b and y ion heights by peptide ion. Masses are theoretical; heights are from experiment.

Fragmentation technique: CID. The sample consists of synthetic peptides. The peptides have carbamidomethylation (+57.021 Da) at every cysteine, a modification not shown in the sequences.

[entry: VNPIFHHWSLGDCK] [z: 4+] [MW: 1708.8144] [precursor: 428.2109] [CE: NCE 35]
147.113|0.01 "y1"
154.075|0.01 "y2^2"
211.589|0.01 "y3^2"
214.119|0.09 "b2"
240.100|0.02 "y4^2"
296.642|0.02 "y5^2"
307.143|0.07 "y2"
311.171|0.01 "b3"
340.158|0.01 "y6^2"
344.512|0.01 "b8^3"
354.695|0.01 "b6^2"
373.523|0.03 "b9^3"
380.507|0.01 "y9^3"
411.217|0.02 "b10^3"
422.170|0.01 "y3"
423.224|0.01 "b7^2"
433.197|0.01 "y7^2"
467.224|0.01 "y11^3"
468.567|0.06 "b12^3"
479.192|0.08 "y4"
499.575|1.00 "y12^3"
516.264|0.01 "b8^2"
521.910|0.01 "b13^3"
537.589|0.26 "y13^3"
559.780|0.07 "b9^2"
570.256|0.01 "y9^2"
571.324|0.01 "b5"
592.276|0.02 "y5"
616.322|0.01 "b10^2"
643.790|0.03 "y10^2"
644.833|0.01 "b11^2"
679.308|0.01 "y6"
700.332|0.01 "y11^2"
702.346|0.01 "b12^2"
708.383|0.01 "b6"
865.387|0.01 "y7"
1002.446|0.01 "y8"

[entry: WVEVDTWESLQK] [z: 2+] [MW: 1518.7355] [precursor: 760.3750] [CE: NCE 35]
275.171|0.03 "y2"
286.155|0.25 "b2"
388.255|0.04 "y3"
395.708|0.01 "y6^2"
415.198|0.23 "b3"
446.232|0.01 "y7^2"
475.287|0.28 "y4"
514.266|0.11 "b4"
553.280|0.01 "y9^2"
604.330|0.24 "y5"
617.801|0.02 "y10^2"
629.293|0.11 "b5"
667.335|0.02 "y11^2"
730.341|0.09 "b6"
790.409|0.22 "y6"
891.457|0.27 "y7"
916.420|0.06 "b7"
1006.484|0.65 "y8"
1045.463|0.10 "b8"
1105.552|0.43 "y9"
1132.495|0.02 "b9"
1234.595|1.00 "y10"
1245.579|0.03 "b10"
1333.663|0.04 "y11"
1373.637|0.06 "b11"

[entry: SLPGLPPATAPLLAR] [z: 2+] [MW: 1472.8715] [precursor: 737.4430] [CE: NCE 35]
246.156|0.01 "y2"
298.176|0.01 "b3"
355.198|0.02 "b4"
359.240|0.01 "y3"
371.235|0.01 "y7^2"
455.279|0.01 "y9^2"
468.282|0.27 "b5"
472.324|0.01 "y4"
503.806|0.42 "y10^2"
560.348|0.01 "y11^2"
565.334|0.01 "b6"
569.377|0.01 "y5"
637.385|1.00 "y13^2"
640.414|0.01 "y6"
662.387|0.01 "b7"
693.927|0.01 "y14^2"
741.462|0.01 "y7"
812.499|0.01 "y8"
834.472|0.01 "b9"
905.509|0.01 "b10"
909.552|0.02 "y9"
1002.562|0.01 "b11"
1006.604|0.76 "y10"
1115.646|0.01 "b12"
1119.688|0.01 "y11"
1176.710|0.01 "y12"
1228.730|0.01 "b13"
1273.763|0.01 "y13"
1299.767|0.01 "b14"

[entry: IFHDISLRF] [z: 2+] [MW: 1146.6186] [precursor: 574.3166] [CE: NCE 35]
166.086|0.01 "y1"
257.126|0.01 "b4^2"
261.160|0.01 "b2"
318.197|0.01 "y5^2"
322.187|0.02 "y2"
357.184|0.01 "b6^2"
398.219|0.09 "b3"
435.271|0.05 "y3"
444.240|1.00 "y7^2"
491.777|0.23 "b8^2"
513.246|0.06 "b4"
517.775|0.18 "y8^2"
522.303|0.12 "y4"
626.330|0.05 "b5"
635.388|0.13 "y5"
713.362|0.01 "b6"
750.414|0.25 "y6"
826.446|0.01 "b7"
887.473|0.11 "y7"
982.547|0.01 "b8"
1034.542|0.01 "y8"

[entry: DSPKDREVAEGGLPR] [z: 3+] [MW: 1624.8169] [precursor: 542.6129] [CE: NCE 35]
175.119|0.06 "y1"
193.132|0.01 "y3^2"
203.066|0.05 "b2"
250.153|0.01 "y5^2"
272.124|0.15 "b5^2"
272.172|0.15 "y2"
300.119|0.01 "b3"
314.674|0.02 "y6^2"
350.175|0.06 "b6^2"
350.193|0.06 "y7^2"
385.256|0.05 "y3"
399.727|0.04 "y8^2"
414.696|0.08 "b7^2"
428.214|0.04 "b4"
442.277|0.23 "y4"
464.230|0.08 "b8^2"
464.248|0.08 "y9^2"
499.299|0.97 "y5"
499.749|0.97 "b9^2"
542.299|0.02 "y10^2"
543.241|0.01 "b5"
564.270|0.13 "b10^2"
592.781|0.03 "b11^2"
599.812|0.55 "y11^2"
621.291|0.01 "b12^2"
628.341|0.46 "y6"
663.860|0.36 "y12^2"
677.833|0.06 "b13^2"
699.342|0.43 "b6"
699.378|0.43 "y7"
712.386|1.00 "y13^2"
726.360|0.02 "b14^2"
755.902|0.02 "y14^2"
798.447|0.07 "y8"
828.385|0.03 "b7"
927.453|0.06 "b8"
927.489|0.06 "y9"
998.490|0.02 "b9"
1127.533|0.01 "b10"
1184.554|0.01 "b11"
1326.712|0.01 "y12"
1354.660|0.01 "b13"

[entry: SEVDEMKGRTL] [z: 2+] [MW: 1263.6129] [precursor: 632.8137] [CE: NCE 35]
217.082|0.17 "b2"
233.150|0.04 "y2"
316.150|0.09 "b3"
353.207|0.03 "y6^2"
389.251|0.03 "y3"
410.181|0.01 "b7^2"
417.729|0.06 "y7^2"
431.177|0.04 "b4"
446.272|0.56 "y4"
475.242|0.18 "y8^2"
516.743|0.18 "b9^2"
524.776|1.00 "y9^2"
560.220|0.09 "b5"
567.266|0.14 "b10^2"
574.367|0.33 "y5"
589.298|0.09 "y10^2"
691.260|0.10 "b6"
705.408|0.26 "y6"
819.355|0.02 "b7"
834.450|0.25 "y7"
876.377|0.01 "b8"
949.477|0.25 "y8"
1032.478|0.03 "b9"

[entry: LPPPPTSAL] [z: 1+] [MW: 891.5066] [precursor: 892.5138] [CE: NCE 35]
290.171|0.01 "y3"
308.197|0.01 "b3"
391.219|0.01 "y4"
405.250|0.01 "b4"
488.271|0.04 "y5"
502.302|0.01 "b5"
585.324|0.14 "y6"
603.350|0.01 "b6"
682.377|1.00 "y7"
690.382|0.02 "b7"
761.419|0.07 "b8"
779.430|0.23 "y8"

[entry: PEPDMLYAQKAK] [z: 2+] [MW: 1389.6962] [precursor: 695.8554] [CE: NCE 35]
218.150|0.01 "y2"
227.103|0.05 "b2"
324.155|0.01 "b3"
346.245|0.01 "y3"
411.248|0.01 "y7^2"
439.182|0.02 "b4"
474.303|0.02 "y4"
476.768|0.03 "y8^2"
534.281|0.02 "y9^2"
545.341|0.05 "y5"
570.223|0.03 "b5"
582.808|1.00 "y10^2"
587.284|0.01 "b10^2"
622.803|0.03 "b11^2"
647.329|0.04 "y11^2"
683.307|0.05 "b6"
708.404|0.08 "y6"
821.488|0.05 "y7"
846.370|0.02 "b7"
917.407|0.02 "b8"
952.528|0.07 "y8"
1045.466|0.01 "b9"
1067.555|0.02 "y9"
1164.608|0.36 "y10"
1173.561|0.02 "b10"
1244.598|0.02 "b11"
1293.651|0.01 "y11"

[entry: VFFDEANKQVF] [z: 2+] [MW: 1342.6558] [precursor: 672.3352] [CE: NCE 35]
247.144|0.03 "b2"
265.155|0.15 "y2"
318.179|0.01 "y5^2"
393.213|0.01 "y3"
394.213|0.03 "b3"
418.219|0.01 "y7^2"
476.232|0.02 "b8^2"
509.239|0.03 "b4"
521.308|0.04 "y4"
540.261|0.75 "b9^2"
549.267|0.03 "y9^2"
589.796|1.00 "b10^2"
622.801|0.01 "y10^2"
635.351|0.05 "y5"
638.282|0.03 "b5"
706.388|0.04 "y6"
709.319|0.03 "b6"
823.362|0.03 "b7"
835.431|0.03 "y7"
950.458|0.03 "y8"
951.457|0.10 "b8"
1079.516|0.56 "b9"
1097.526|0.04 "y9"
1178.584|0.09 "b10"
1244.595|0.01 "y10"

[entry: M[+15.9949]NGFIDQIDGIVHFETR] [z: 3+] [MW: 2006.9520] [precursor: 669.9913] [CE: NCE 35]
262.086|0.10 "b2"
276.167|0.12 "y2"
319.107|0.07 "b3"
345.172|0.06 "y5^2"
394.706|0.04 "y6^2"
405.209|0.03 "y3"
451.248|0.04 "y7^2"
466.175|0.11 "b4"
479.759|0.27 "y8^2"
537.272|0.13 "y9^2"
552.278|0.10 "y4"
579.260|0.07 "b5"
593.814|0.13 "y10^2"
689.337|0.13 "y5"
694.286|0.04 "b6"
715.357|1.00 "y12^2"
728.848|0.02 "b13^2"
771.899|0.94 "y13^2"
788.405|0.10 "y6"
802.382|0.01 "b14^2"
822.345|0.02 "b7"
845.433|0.48 "y14^2"
866.904|0.10 "b15^2"
873.944|0.64 "y15^2"
901.489|0.01 "y7"
917.427|0.01 "b16^2"
930.966|0.12 "y16^2"
935.429|0.04 "b8"
958.510|0.06 "y8"
1050.456|0.03 "b9"
1073.537|0.03 "y9"
1107.478|0.03 "b10"
1186.621|0.01 "y10"
1220.562|0.01 "b11"
1314.680|0.01 "y11"
1319.630|0.01 "b12"
1456.689|0.01 "b13"
1603.757|0.01 "b14"

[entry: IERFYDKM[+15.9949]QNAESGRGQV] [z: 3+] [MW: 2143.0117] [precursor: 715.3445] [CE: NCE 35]
230.137|0.03 "y4^2"
243.134|0.05 "b2"
246.145|0.02 "y2"
302.164|0.02 "y6^2"
303.166|0.07 "y3"
355.187|0.01 "b5^2"
399.235|0.14 "b3"
402.204|0.02 "y8^2"
459.225|0.03 "y9^2"
459.267|0.03 "y4"
476.748|0.06 "b7^2"
516.289|0.31 "y5"
523.255|0.07 "y10^2"
546.303|0.12 "b4"
550.266|0.22 "b8^2"
596.772|0.20 "y11^2"
603.321|0.86 "y6"
614.295|0.37 "b9^2"
660.820|1.00 "y12^2"
671.316|0.50 "b10^2"
706.835|0.46 "b11^2"
709.367|0.25 "b5"
732.363|0.84 "y7"
771.356|0.23 "b12^2"
803.401|0.68 "y8"
814.872|0.07 "b13^2"
824.394|0.89 "b6"
873.399|0.19 "y15^2"
917.444|0.52 "y9"
921.434|0.04 "b15^2"
951.450|0.02 "y16^2"
952.489|0.62 "b7"
1015.971|0.06 "y17^2"
1045.502|0.23 "y10"
1099.524|0.10 "b8"
1192.537|0.04 "y11"

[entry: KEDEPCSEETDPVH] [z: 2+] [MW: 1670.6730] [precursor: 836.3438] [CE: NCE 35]
255.145|0.01 "y2"
258.145|0.03 "b2"
352.198|0.35 "y3"
373.172|0.07 "b3"
457.199|0.01 "y8^2"
467.225|0.05 "y4"
488.190|0.01 "b8^2"
502.214|0.12 "b4"
537.214|0.01 "y9^2"
568.273|0.08 "y5"
585.740|0.04 "y10^2"
599.267|0.01 "b5"
603.235|0.01 "b10^2"
650.262|0.01 "y11^2"
697.315|0.12 "y6"
709.275|0.01 "b12^2"
758.809|0.03 "b13^2"
759.298|0.05 "b6"
772.296|0.03 "y13^2"
826.358|0.03 "y7"
846.330|0.02 "b7"
913.390|0.10 "y8"
975.372|0.11 "b8"
1073.420|0.03 "y9"
1104.415|0.11 "b9"
1170.473|0.70 "y10"
1205.463|0.07 "b10"
1299.516|0.14 "y11"
1320.490|1.00 "b11"
1414.543|0.10 "y12"
1417.542|0.02 "b12"
1516.611|0.59 "b13"
1543.585|0.06 "y13"